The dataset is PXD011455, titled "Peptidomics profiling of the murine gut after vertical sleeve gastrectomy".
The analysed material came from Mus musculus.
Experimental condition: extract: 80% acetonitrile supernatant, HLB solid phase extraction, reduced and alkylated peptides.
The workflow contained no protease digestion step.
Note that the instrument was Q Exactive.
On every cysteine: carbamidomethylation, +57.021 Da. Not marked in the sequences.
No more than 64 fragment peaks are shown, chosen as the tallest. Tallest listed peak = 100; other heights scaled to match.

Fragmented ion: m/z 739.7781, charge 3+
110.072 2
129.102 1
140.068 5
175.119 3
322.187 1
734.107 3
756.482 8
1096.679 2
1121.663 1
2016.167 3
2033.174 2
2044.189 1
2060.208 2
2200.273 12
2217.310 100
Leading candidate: AIHAKRVTIMPKDIQLARR
Confidence in the match: high, 90%
Runners-up: none
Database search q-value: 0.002; Residues whose order the peaks leave open: A1-I2, A4-M10, P11-D13, I14-R18
Marked peaks:
110.072 2 H immonium
129.102 1 ?
140.068 5 ?
175.119 3 y1
322.187 1 b3
734.107 3 precursor-NH3+++
756.482 8 y6
1096.679 2 ?
1121.663 1 b10
2016.167 3 y17-NH3
2033.174 2 y17
2044.189 1 ?
2060.208 2 ?
2200.273 12 ?
2217.310 100 precursor